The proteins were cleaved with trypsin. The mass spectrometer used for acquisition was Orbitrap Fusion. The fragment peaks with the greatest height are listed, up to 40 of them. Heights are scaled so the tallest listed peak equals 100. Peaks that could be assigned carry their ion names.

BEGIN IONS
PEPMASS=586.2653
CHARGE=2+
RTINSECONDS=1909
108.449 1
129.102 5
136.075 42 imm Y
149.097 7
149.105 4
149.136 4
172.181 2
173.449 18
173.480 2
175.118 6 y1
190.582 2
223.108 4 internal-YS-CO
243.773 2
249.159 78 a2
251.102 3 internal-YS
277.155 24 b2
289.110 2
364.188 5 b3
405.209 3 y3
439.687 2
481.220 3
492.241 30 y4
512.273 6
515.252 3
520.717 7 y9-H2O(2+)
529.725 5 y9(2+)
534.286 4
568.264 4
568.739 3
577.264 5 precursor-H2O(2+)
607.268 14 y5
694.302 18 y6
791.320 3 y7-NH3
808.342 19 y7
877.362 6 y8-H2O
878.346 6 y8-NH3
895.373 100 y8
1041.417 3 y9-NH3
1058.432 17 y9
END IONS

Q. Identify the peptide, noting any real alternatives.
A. {"IYSNSN[Deamidated]STER": "99%"}

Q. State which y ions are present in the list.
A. y1, y3, y4, y5, y6, y7, y8 and y9.

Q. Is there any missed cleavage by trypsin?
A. None were missed.